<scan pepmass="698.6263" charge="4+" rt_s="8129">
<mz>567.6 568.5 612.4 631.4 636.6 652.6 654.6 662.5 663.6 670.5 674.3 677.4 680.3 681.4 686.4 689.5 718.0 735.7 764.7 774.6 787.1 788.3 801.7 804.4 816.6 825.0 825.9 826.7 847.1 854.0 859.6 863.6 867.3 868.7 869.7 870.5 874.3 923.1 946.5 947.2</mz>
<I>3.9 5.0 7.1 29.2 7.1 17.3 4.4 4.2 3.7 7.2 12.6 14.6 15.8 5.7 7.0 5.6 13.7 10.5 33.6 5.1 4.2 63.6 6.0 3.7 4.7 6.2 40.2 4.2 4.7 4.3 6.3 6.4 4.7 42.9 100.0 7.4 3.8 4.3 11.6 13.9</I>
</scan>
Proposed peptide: AIMLASLAEGVSTIYK[+8.0142]PLLGEDC[+57.0215]R[+10.0083]R[+10.0083] 0.99
Formula: C102[13C]18H203N23[15N]10O37S2; Precursor error: -0.2 ppm; Intensity explained: 27%; Cleavages seen: 7 of 24; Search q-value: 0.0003
Peaks accounted for: y16+++ (631.4); y11++ (718.0); y19+++ (735.7); y20+++ (764.7); y12++ (774.6); y13++ (825.0); y14++ (868.7); y16++ (946.5)

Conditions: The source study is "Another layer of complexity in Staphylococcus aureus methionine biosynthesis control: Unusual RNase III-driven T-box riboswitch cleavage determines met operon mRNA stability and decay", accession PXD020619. Species: Staphylococcus aureus subsp. aureus str. Newman. Proteins were digested with trypsin. Ion dissociation was performed by CID. Fragments were measured at unit resolution, so match them within 0.5 m/z.